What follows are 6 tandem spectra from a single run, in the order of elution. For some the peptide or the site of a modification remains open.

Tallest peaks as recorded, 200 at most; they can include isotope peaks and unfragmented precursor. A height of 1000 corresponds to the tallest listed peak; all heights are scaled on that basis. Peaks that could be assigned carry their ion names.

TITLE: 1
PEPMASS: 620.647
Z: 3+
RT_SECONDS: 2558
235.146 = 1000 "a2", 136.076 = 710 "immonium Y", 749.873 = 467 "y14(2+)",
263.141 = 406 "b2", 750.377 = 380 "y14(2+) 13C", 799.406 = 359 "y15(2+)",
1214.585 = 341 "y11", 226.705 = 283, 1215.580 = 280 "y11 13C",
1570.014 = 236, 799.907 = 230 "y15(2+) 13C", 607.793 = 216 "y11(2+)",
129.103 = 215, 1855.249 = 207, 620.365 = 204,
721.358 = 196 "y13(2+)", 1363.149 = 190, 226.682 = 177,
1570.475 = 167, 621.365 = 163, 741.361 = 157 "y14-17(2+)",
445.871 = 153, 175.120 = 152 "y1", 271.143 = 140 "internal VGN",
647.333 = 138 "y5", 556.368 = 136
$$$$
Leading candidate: VYVGNLGN[-17.0265]NGNKTELER [less likely, 15%] or VYVGNLGNN[-17.0265]GNKTELER [less likely, 15%] or VYVGNLGNNGN[-17.0265]KTELER [less likely, 15%]

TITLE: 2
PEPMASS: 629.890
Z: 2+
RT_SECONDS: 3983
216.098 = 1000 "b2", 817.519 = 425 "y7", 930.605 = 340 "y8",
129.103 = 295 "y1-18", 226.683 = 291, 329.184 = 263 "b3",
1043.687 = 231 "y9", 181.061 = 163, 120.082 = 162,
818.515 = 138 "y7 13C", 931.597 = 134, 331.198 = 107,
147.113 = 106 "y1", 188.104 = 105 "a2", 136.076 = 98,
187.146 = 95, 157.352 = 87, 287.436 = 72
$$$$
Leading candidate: SQIISLQTLKK [highly likely, 90%]

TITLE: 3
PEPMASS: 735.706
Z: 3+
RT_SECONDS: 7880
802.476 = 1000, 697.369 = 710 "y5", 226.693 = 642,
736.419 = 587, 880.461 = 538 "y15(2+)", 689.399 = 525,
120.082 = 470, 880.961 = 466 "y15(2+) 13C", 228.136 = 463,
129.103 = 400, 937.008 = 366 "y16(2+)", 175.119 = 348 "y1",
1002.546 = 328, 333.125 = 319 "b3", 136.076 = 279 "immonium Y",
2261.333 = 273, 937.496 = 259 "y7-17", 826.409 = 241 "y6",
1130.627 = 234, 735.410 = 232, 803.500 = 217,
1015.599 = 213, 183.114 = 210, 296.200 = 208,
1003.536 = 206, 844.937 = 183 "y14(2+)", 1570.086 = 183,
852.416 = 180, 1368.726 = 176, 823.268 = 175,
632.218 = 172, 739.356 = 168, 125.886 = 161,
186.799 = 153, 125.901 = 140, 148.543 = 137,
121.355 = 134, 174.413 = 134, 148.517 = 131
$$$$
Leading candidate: NSMIALVDNLASKEPYYVR and a sodium ion in place of a proton (+21.982 Da), position not fixed by the fragments [about even, 40%]

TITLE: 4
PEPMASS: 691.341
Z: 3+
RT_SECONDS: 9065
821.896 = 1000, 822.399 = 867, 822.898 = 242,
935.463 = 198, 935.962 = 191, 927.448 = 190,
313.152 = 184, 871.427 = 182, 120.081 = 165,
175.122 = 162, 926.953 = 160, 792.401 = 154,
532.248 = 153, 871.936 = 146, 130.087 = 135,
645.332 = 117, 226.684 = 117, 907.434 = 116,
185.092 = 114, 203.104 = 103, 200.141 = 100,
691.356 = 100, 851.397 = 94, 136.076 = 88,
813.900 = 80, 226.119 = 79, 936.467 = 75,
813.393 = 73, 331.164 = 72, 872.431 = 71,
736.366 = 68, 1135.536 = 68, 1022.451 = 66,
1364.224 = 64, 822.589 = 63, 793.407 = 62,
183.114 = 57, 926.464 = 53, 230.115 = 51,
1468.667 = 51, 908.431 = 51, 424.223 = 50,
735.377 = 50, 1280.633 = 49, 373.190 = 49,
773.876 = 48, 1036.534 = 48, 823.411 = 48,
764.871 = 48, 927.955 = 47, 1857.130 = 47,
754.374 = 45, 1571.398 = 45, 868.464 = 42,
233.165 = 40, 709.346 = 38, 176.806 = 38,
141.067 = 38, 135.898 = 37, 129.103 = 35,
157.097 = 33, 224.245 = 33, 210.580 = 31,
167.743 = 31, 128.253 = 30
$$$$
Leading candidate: no confident match

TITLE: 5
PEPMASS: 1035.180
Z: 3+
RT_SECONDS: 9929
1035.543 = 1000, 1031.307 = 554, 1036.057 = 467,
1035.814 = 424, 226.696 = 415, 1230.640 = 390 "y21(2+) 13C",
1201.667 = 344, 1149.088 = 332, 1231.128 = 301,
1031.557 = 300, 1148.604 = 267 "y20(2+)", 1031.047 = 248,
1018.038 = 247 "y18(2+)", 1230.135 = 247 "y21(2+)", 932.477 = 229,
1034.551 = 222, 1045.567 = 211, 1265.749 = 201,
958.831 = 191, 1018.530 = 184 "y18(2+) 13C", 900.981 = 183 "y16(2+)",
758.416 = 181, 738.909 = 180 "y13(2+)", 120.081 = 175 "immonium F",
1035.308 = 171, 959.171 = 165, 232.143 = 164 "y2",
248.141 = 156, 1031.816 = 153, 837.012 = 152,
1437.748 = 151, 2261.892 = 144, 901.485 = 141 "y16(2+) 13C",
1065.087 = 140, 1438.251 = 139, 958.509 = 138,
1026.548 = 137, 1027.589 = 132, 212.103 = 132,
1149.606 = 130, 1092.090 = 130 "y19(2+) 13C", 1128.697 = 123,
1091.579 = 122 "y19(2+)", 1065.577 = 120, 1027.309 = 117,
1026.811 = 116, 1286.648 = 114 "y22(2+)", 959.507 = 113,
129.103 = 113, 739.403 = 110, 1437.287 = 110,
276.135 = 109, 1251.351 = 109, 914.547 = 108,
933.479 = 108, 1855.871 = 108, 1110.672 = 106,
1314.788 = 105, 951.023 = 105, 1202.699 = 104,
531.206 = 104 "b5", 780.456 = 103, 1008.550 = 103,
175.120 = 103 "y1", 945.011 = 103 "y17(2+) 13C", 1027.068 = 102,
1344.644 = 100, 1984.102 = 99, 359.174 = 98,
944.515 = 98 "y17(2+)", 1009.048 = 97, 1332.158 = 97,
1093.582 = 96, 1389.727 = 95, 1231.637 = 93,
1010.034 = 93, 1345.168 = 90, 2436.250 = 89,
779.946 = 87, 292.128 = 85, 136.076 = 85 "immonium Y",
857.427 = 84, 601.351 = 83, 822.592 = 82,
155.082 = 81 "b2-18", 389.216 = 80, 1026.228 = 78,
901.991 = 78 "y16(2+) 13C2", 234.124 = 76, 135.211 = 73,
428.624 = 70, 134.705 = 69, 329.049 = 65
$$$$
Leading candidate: ATENDIYNFFSPLNPMRVHIEIGPDGR as its M+1 isotope [highly likely, 90%]

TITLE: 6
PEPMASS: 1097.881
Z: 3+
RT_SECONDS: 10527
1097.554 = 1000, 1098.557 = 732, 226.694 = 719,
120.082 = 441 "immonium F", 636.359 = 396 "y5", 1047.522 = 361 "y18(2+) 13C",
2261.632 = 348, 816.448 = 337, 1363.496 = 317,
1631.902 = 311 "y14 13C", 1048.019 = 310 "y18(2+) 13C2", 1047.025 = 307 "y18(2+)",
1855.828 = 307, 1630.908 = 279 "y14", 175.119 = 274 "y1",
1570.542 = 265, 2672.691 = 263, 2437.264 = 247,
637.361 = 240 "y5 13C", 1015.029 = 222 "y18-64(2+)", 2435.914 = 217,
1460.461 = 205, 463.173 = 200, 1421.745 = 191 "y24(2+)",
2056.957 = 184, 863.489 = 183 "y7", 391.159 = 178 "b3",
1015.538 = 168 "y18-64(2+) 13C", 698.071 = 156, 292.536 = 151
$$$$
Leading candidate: NEFGNVYLFLPSM[+15.9949]MPIGC[+57.0215]VQLNLPNLHR as its M+2 isotope [about even, 40%] or NEFGNVYLFLPSMM[+15.9949]PIGC[+57.0215]VQLNLPNLHR as its M+2 isotope [about even, 40%]

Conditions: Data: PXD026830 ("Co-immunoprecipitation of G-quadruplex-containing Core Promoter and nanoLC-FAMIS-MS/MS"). The sample was prepared from Homo sapiens. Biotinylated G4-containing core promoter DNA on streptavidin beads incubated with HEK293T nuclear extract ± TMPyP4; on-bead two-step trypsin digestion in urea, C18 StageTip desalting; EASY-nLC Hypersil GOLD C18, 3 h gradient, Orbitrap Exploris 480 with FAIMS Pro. Digest: trypsin. How were the spectra acquired? On Orbitrap Exploris 480, using HCD.